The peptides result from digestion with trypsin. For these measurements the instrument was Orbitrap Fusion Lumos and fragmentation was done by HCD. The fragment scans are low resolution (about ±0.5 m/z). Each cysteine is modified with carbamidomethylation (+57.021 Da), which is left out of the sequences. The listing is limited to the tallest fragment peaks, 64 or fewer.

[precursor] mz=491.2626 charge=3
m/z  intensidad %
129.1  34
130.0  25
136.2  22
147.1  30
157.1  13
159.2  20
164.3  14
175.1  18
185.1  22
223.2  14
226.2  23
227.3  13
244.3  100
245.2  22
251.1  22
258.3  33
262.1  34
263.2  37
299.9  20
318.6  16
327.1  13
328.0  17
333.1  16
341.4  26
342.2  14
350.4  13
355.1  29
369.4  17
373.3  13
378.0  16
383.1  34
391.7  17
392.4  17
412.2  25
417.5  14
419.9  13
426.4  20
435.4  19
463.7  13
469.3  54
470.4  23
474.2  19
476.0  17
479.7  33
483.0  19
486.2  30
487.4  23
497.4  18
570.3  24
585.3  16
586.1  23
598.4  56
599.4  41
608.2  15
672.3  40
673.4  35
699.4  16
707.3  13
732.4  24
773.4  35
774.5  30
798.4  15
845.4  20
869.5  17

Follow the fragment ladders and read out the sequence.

For precursor m/z 491.2626 and charge 3+: neutral mass 1470.766 Da.

Start at 19.018 (water plus a proton) and follow the y series from the C-terminus:
y1 147.1: +128.1 = K/Q
y2 244.3: +97.2 = P
y3 373.3: +129.0 = E
y4 486.2: +112.9 = L/I
y5 585.3: +99.1 = V
y6 672.3: +87.0 = S
y7 773.4: +101.1 = T
Going from the last y ion to the whole peptide (MH+): 698.4 = an unassigned stretch

b series, reading in from the N-terminus, initial value a proton (1.007):
b2 258.3: +257.3 = a gap that may be A + W, or C(+57.02) + P, or E + K/Q, or R + T (this step gives no order)
b4 469.3: +211.0 = a gap that may be N + P (this step gives no order)
b5 598.4: +129.1 = E
b6 699.4: +101.0 = T

That gives {257.3}{211.0}ETTSVLEP(K/Q); these steps do not settle the rest. Mass does not tell L from I, so L stands for either.

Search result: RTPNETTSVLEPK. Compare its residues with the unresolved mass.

The gap of 257.3 is RT, calculated 257.149.
The gap of 211.0 is PN, calculated 211.096.
Peptide mass: 1470.768 Da (calculated).

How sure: 0.99
Fragment ions:
244.3 → y2+
598.4 → b5+
469.3 → b4+
672.3 → y6+
773.4 → y7+
129.1 → a1+ or y1-H2O+
258.3 → b2+
486.2 → y4+
147.1 → y1+
355.1 → b3+ or y3-H2O+
470.4 → b4+ isotope
299.9 → b5++
435.4 → b8-H2O++
585.3 → y5+
699.4 → b6+
350.4 → b6++
327.1 → a3+
373.3 → y3+